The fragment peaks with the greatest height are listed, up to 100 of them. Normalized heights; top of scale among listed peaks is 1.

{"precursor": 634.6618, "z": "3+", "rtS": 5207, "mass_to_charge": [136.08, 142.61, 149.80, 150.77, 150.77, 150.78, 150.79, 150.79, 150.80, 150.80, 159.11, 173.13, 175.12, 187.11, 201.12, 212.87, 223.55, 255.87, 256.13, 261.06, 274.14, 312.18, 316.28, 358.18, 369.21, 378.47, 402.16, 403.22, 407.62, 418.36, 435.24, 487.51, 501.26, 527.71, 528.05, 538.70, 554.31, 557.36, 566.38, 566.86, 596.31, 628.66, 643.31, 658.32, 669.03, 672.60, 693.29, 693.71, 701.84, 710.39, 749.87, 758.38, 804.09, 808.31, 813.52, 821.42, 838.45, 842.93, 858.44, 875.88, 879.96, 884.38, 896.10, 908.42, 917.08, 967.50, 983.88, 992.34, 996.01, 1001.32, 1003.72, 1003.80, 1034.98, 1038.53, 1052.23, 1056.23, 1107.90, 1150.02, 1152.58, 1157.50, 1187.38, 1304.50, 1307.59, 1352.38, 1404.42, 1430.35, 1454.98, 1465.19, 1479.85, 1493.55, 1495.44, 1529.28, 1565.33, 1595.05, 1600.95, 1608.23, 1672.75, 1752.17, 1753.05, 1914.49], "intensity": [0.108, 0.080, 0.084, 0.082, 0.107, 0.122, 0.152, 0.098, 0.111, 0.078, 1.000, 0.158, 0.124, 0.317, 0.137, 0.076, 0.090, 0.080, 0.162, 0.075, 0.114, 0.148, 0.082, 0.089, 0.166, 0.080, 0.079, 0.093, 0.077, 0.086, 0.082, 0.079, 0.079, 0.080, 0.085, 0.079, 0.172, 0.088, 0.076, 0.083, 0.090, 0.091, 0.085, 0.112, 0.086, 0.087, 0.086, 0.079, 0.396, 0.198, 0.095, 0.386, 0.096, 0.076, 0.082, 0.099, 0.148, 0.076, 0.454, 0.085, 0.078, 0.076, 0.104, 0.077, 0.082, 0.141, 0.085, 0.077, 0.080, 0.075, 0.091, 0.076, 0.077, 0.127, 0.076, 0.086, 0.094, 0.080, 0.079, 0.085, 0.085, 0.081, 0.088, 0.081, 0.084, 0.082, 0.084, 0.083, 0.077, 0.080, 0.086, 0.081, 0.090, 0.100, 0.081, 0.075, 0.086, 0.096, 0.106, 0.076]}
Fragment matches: a2 at 159.11 | y15++ at 858.44 | y12++ at 701.84 | y13++ at 758.38 | b2 at 187.11 | y6 at 710.39 | y4 at 554.31 | b4-H2O at 369.21 | b3-H2O at 256.13 | int SL-CO at 173.13 | y2 at 312.18 | y7 at 838.45 | y8 at 967.50 | int SL at 201.12 | y9 at 1038.53 | y1 at 175.12 | b3 at 274.14 | y11++ at 658.32 | imm Y at 136.08 | y7-NH3 at 821.42 | y13-NH3++ at 749.87 | p-H2O+++ at 628.66 | y10 at 1152.58
Peptide candidates:
- SVSLLSYNAEQGVLEHR [confident]
PTMs: none; Calculated monoisotopic mass: 1900.9643 Da; Mass error: -0.4 ppm; Explained intensity: 43%; Bond coverage: 13 of 16; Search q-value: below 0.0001; Organism: Chlamydomonas reinhardtii; Measured neutral mass: 1900.964 Da

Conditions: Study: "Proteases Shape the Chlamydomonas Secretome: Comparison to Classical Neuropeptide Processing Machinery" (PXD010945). Derived from Chlamydomonas reinhardtii. Soluble secretome of mating Chlamydomonas reinhardtii gametes (plus and minus mixed) was analysed to find proteases and cleaved extracellular matrix proteins such as pherophorins. Proteins were fractionated by SDS-PAGE gel slices and identified by LC-MS/MS. Runs are replicate secretome preparations without a comparison between conditions. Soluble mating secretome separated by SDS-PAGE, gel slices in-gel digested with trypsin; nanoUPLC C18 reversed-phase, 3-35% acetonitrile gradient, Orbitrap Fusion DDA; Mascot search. Proteolysis: trypsin. Instrument used: Orbitrap Fusion.